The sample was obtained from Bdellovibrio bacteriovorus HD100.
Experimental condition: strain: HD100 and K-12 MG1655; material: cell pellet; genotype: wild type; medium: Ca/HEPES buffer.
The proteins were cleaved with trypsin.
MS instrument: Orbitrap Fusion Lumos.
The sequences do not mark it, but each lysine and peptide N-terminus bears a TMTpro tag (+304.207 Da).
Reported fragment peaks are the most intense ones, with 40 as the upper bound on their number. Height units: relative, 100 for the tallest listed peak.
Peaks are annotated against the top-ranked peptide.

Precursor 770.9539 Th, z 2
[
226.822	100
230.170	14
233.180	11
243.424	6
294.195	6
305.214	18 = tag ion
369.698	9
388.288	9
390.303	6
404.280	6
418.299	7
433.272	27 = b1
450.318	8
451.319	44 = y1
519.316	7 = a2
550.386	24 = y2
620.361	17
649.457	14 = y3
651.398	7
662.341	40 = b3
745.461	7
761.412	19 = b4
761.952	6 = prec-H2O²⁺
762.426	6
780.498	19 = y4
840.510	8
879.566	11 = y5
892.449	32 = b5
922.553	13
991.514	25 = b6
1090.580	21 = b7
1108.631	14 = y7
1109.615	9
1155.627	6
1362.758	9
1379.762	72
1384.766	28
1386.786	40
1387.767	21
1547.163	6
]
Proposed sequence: QNDVMVVK
How sure: very strong
Also possible: -
Chemical formula: C55[13C]14H119N13[15N]4O19S
Theoretical neutral mass: 1539.8940 Da
Precursor mass error: -0.5 ppm
Explained intensity: 43%
Bond coverage: 6 of 7
Protein match: General secretion pathway protein GspD (B9G79_01960, A0A1Z3N4L1)
Position in protein: 90-97
Order not shown by the fragments: N2-D3